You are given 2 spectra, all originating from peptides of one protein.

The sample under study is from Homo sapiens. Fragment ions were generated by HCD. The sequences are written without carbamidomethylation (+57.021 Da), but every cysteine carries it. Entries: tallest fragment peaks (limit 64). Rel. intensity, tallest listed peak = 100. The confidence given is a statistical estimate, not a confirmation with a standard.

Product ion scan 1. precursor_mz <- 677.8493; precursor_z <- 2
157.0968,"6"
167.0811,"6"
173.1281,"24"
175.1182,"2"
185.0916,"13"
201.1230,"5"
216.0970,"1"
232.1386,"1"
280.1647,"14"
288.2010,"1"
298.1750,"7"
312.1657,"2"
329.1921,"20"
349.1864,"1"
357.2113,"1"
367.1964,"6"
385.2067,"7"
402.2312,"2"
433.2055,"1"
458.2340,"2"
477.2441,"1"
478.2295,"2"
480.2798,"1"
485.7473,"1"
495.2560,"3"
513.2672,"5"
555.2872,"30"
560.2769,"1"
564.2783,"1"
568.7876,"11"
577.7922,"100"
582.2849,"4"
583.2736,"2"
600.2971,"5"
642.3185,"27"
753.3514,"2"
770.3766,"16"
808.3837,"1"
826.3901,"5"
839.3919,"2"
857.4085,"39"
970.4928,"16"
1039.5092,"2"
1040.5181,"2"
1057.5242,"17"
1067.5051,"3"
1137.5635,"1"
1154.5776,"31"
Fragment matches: 175.12 -> y1 +R, 232.14 -> y2 +G, 329.19 -> y3 +P, 458.23 -> y4 +E, 555.29 -> y5 +P, 642.32 -> y6 +S, 770.38 -> y7 +Q, 857.41 -> y8 +S, 970.49 -> y9 +L, 485.75 -> y9++, 1057.52 -> y10 +S, 1154.58 -> y11 +P, 577.79 -> y11++, 201.12 -> b2 +SI, 298.18 -> b3 +P, 385.21 -> b4 +S, 312.17 -> y3-NH3, 753.35 -> y7-NH3, 839.39 -> y8-H2O, 1039.51 -> y10-H2O, 568.79 -> y11-H2O++, 280.16 -> b3-H2O, 367.20 -> b4-H2O, 480.28 -> b5-H2O, 173.13 -> a2, 357.21 -> a4, 157.10 -> internal-PS-CO, 167.08 -> internal-PS-H2O, 185.09 -> internal-PS, 216.10 -> internal-SQ, 513.27 -> internal-PSLSQ, 600.30 -> internal-PSLSQS, 1040.52 -> y10-H2O M+1
Best match: SIPSLSQSPEPGR (prob. 0.99)

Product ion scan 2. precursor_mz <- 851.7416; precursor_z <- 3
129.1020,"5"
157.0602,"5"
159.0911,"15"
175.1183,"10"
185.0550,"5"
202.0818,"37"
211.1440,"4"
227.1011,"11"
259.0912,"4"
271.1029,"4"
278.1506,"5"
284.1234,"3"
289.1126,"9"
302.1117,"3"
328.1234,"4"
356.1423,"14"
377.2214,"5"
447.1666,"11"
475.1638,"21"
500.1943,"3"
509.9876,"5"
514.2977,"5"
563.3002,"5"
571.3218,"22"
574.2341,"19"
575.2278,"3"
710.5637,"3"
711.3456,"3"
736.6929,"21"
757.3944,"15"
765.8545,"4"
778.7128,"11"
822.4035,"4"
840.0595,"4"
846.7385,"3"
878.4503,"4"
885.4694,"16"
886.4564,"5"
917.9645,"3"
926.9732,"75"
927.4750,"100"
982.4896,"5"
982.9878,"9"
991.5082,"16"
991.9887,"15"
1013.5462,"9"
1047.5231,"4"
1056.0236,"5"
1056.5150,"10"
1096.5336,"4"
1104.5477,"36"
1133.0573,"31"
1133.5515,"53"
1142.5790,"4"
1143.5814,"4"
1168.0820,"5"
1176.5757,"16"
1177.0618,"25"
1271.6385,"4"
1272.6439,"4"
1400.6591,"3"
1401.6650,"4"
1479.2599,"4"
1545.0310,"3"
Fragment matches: 175.12 -> y1 +R, 514.30 -> y4 +PLE, 571.32 -> y5 +G, 757.39 -> y6 +W, 885.47 -> y7 +Q, 1013.55 -> y8 +K, 1142.58 -> y9 +E, 1271.64 -> y10 +E, 1400.66 -> y11 +E, 878.45 -> y14++ +LLE, 926.97 -> y15++ +P, 991.51 -> y16++ +E, 1056.02 -> y17++ +E, 1104.55 -> y18++ +P, 1133.06 -> y19++ +G, 1176.58 -> y20++ +S, 202.08 -> b2 +SN, 289.11 -> b3 +S, 917.96 -> y15-H2O++, 982.49 -> y16-H2O++, 982.99 -> y16-NH3++, 1047.52 -> y17-NH3++, 185.06 -> b2-NH3, 271.10 -> b3-H2O, 328.12 -> b4-H2O, 211.14 -> internal-PL, 227.10 -> internal-PE, 259.09 -> internal-EE, 284.12 -> internal-GPE, 356.14 -> internal-PEE, 159.09 -> W immonium, 927.48 -> y15++ M+1, 1133.55 -> y19++ M+1, 1143.58 -> y9 M+1, 1272.64 -> y10 M+1, 1401.67 -> y11 M+1
Best match: SNSGPEEPLLEEEEKQWGPLER (prob. 0.99)

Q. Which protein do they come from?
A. Reticulon-2 (RTN2, O75298).

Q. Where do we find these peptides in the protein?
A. SIPSLSQSPEPGR (111-123), SNSGPEEPLLEEEEKQWGPLER (227-248).

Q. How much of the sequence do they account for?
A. 6% coverage, from 35 of 545 residues.